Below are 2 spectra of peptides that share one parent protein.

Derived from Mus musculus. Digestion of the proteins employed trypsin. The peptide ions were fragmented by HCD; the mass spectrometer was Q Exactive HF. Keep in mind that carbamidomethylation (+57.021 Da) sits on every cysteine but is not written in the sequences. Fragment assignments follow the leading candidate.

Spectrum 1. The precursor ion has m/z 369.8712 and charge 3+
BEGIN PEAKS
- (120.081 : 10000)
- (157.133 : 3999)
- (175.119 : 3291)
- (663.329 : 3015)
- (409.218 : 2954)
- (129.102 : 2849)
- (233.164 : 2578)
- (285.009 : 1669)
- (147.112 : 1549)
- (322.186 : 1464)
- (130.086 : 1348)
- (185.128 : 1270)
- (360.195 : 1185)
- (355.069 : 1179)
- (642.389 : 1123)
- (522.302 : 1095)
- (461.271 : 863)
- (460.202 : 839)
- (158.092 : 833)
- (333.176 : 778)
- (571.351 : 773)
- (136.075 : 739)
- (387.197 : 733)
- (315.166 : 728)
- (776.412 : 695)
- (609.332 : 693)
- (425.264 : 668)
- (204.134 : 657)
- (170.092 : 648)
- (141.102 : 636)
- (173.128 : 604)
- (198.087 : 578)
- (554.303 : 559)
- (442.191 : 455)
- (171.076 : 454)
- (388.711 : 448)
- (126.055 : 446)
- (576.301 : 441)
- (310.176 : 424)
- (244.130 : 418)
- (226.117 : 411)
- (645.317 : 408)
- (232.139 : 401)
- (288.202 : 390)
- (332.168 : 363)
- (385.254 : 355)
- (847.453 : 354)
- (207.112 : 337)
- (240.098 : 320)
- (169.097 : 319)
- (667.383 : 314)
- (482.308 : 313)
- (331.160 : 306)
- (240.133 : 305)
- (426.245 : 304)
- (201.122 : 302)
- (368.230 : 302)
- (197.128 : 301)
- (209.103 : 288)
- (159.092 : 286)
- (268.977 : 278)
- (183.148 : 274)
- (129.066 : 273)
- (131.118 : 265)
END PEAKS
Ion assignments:
y1 +K 147.112
y2 +G 204.134
y3 +E 333.176
y4 +K 461.271
y5 +D 576.301
y6 +S 663.329
y6^2+ 332.168
y7 +L 776.412
y7^2+ 388.711
y8 +A 847.453
y1-H2O 129.102
y1-NH3 130.086
y3-H2O 315.166
y6-H2O 645.317
a2 233.164
prec^2+ 554.303
internal SDK 331.160
internal SDKE 460.202
imm(F) 120.081
Suggested sequence: FIALSDKEGK
Estimated confidence: near certain
Other candidates: none

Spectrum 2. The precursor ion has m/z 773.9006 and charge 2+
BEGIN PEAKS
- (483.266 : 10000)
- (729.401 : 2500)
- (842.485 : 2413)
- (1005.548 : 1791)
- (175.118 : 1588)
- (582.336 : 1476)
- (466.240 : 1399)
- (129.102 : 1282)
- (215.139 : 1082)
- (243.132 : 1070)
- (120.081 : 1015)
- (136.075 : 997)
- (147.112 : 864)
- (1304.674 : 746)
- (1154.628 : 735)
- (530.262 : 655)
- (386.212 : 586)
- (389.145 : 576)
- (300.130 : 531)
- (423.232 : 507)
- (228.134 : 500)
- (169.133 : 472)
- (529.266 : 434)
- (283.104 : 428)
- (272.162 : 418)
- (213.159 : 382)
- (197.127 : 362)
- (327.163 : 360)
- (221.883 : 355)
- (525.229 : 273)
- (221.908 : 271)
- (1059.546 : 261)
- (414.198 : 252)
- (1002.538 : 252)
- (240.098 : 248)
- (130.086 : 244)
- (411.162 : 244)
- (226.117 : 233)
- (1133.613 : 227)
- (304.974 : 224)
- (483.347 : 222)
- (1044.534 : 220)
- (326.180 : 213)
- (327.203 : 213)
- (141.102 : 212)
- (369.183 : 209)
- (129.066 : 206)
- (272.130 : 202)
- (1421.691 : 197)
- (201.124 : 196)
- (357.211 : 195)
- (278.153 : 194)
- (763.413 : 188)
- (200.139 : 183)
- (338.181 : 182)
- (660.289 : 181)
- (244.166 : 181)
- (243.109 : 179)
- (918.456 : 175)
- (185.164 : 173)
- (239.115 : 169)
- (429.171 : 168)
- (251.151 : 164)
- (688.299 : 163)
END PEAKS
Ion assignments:
y1 +R 175.118
y3 +PN 386.212
y4 +P 483.266
y5 +V 582.336
y6 +F 729.401
y7 +L 842.485
y8 +Y 1005.548
y9 +Q 1133.613
y11 +GN 1304.674
b2 +LE 243.132
b4 +GN 414.198
y3-NH3 369.183
y4-NH3 466.240
b5-NH3 525.229
b6-NH3 688.299
a2 215.139
a3 272.162
internal VP-CO 169.133
internal VP 197.127
internal NQ 243.109
internal GNQ 300.130
internal EGNQ 429.171
imm(F) 120.081
imm(Y) 136.075
Suggested sequence: LEGNQYLFVPPNR
Estimated confidence: near certain
Other candidates: none

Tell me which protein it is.
NAD-dependent protein deacetylase sirtuin-1 (Sirt1, Q923E4).

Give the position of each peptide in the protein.
FIALSDKEGK (321-330), LEGNQYLFVPPNR (627-639).

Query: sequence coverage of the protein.
The coverage comes to 23 of 737 residues, or 3%.